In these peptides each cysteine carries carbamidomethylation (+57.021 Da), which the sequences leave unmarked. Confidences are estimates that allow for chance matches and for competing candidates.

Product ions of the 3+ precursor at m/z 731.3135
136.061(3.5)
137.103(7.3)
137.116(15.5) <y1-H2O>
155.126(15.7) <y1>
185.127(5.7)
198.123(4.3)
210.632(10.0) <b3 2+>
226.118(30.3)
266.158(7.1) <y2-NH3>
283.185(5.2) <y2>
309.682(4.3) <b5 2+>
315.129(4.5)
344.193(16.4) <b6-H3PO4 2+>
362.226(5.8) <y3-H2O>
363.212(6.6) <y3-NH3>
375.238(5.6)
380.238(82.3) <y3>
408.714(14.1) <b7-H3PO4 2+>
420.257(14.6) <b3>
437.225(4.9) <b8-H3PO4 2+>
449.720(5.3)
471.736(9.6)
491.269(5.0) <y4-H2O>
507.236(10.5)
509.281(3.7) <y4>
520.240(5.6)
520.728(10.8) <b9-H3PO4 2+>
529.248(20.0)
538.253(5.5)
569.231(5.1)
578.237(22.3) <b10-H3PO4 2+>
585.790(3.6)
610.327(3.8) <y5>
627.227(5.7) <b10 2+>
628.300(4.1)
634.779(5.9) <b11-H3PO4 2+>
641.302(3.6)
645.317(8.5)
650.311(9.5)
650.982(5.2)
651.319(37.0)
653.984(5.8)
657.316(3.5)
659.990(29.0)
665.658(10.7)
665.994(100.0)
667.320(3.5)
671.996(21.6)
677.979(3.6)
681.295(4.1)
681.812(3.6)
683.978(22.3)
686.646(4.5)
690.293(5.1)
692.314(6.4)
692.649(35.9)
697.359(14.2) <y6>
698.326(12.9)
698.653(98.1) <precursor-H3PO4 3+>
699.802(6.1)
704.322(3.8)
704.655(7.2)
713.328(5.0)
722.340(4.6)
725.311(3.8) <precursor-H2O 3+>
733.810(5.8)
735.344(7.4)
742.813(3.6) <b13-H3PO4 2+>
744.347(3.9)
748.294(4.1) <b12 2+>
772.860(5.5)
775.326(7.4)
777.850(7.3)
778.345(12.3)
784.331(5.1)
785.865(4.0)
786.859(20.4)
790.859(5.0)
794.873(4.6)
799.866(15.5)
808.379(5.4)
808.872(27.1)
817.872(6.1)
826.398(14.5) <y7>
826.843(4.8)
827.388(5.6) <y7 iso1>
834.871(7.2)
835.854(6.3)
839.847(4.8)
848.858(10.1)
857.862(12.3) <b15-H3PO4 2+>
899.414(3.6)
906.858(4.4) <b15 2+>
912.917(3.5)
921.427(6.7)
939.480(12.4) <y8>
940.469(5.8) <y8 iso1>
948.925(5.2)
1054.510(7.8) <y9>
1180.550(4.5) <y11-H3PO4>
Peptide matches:
1. R(+10)SR(+10)PTS(ph)EGS(ph)DIESTEPQK(+8) - very likely, 85%
2. R(+10)SR(+10)PT(ph)SEGS(ph)DIESTEPQK(+8) - long shot, 10%
Too few site-determining ions to place the modification firmly.
Modified residues: a heavy SILAC label on R1, a heavy SILAC label on R3, phosphorylation on S6, phosphorylation on S9 and a heavy SILAC label on K18
Chemical formula: C62[13C]18H136N16[15N]10O40P2
Calculated monoisotopic mass: 2190.9190 Da
Precursor error: -0.1 ppm
Share of listed intensity explained: 40%
Cleavages seen: 11 of 17
Protein match: La-related protein 7 (LARP7, Q4G0J3)
Position in protein: 253-270
Taxon: Homo sapiens
Measured neutral mass: 2190.919 Da

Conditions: The sample is from Homo sapiens. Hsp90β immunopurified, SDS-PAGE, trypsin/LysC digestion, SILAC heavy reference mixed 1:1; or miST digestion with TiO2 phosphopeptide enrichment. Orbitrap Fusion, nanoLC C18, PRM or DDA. The mass spectrometer used for acquisition was Orbitrap Fusion.